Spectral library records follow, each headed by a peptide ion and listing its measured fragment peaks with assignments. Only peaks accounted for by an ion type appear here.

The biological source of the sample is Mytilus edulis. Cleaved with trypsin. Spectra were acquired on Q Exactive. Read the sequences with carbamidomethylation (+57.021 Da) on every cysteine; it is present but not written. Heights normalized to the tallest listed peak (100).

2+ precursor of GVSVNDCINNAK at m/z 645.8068
129.102	100	a2
130.086	12	y1-17
133.043	3	immonium C(cam)
147.112	21	y1
157.097	36	b2
159.113	53	int VS-28
169.097	5	int VS-18
187.107	15	int VS
200.138	2	y2-18
201.123	14	y2-17
202.083	4	int ND-28
214.118	2	int VN
216.133	2	a3
218.149	20	y2
226.118	34	b3-18
229.095	2	int NN
230.077	16	int ND
244.128	25	b3
276.065	2	int DC
300.130	5	int NNA
315.165	5	y3-17
325.185	6	b4-18
332.193	11	y3
390.106	11	int NDC
400.219	14	int VSVN
429.207	11	y4-17
446.235	28	y4
503.191	5	int NDCI
559.317	14	y5
702.324	3	y6-17
719.349	21	y6
817.349	3	y7-17
834.375	30	y7
931.390	14	y8-17
948.418	63	y8
1047.488	9	y9
1134.519	19	y10
How sure: 99%

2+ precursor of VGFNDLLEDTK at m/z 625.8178
87.055	4	immonium N
88.039	2	immonium D
102.055	6	immonium E
120.081	100	immonium F
129.102	24	a2
130.086	9	y1-17
147.112	12	y1
157.097	8	b2
177.102	12	int GF-28
199.180	6	int LL-28
201.123	7	int DL-28
205.097	4	int GF
215.137	2	int LE-28
227.175	2	int LL
229.117	2	int DL
230.076	7	int ND
230.148	2	y2-18
243.133	1	int LE
245.075	4	int ED
248.160	24	y2
262.119	7	int FN
319.140	1	int GFN
343.160	8	int NDL
345.175	1	y3-18
358.159	2	int LED
363.186	12	y3
377.143	8	int FND
434.164	4	int GFND
474.216	6	y4-18
492.228	15	y4
515.225	2	b5-18
516.207	1	b5-17
533.238	1	b5
605.313	19	y5
718.402	13	y6
833.423	14	y7
930.434	5	y8-17
947.466	16	y8
1094.524	2	y9
1151.556	16	y10
How sure: 99%

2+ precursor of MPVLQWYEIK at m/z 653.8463
101.071	10	immonium Q
102.055	18	immonium E
104.053	48	immonium M
129.102	74	y1-18
130.086	25	y1-17
136.076	100	immonium Y
147.113	51	y1
159.091	29	immonium W
201.105	10	a2
260.196	19	y2
328.168	24	b3
341.217	7	int VLQ
389.240	5	y3
479.187	5	int WYE
552.297	6	y4
738.377	26	y5
848.430	7	y6-18
849.404	9	y6-17
866.438	21	y6
979.526	38	y7
1078.576	21	y8
1160.575	9	b9
1175.639	10	y9
How sure: 99%

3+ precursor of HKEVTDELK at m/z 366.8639
84.045	30	immonium E-18
84.081	77	immonium K-17
86.097	100	immonium L/I
88.039	3	immonium D
101.107	4	immonium K
102.055	13	immonium E
110.071	64	immonium H
129.102	67	y1-18
130.086	34	y1-17
147.112	49	y1
242.185	4	y2-18
248.152	6	b2-18
260.196	19	y2
266.160	12	b2
289.156	5	b5-18(2+)
346.124	9	int TDE
355.677	5	b6(2+)
357.211	2	int KEV
360.858	2	parent-18(3+)
361.191	7	parent-17(3+)
371.227	8	y3-18
377.193	10	b3-18
389.238	5	y3
395.202	7	b3
466.277	2	a4
494.271	5	b4
504.265	28	y4
605.314	13	y5
710.346	3	b6
How sure: 99%

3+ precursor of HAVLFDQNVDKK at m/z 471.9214
101.071	11	immonium Q
110.071	40	immonium H
120.081	100	immonium F
129.102	90	y1-18
130.086	21	y1-17
147.112	31	y1
181.109	9	a2
187.107	3	y3-17(2+)
209.103	45	b2
235.105	3	int FD-28
243.108	2	int QN
244.092	4	int DQ
244.129	7	int DK
257.196	6	y2-18
263.102	5	int FD
275.207	21	y2
290.160	21	b3-18
308.171	42	b3
329.144	4	int NVD
357.693	4	y6-17(2+)
390.238	9	y3
393.260	5	a4
421.254	50	b4
489.301	9	y4
540.327	5	a5
568.322	16	b5
586.323	6	y5-17
603.346	12	y5
683.353	11	b6
714.372	10	y6-17
731.399	4	y6
811.399	5	b7
829.404	4	y7-17
846.424	4	y7
How sure: 99%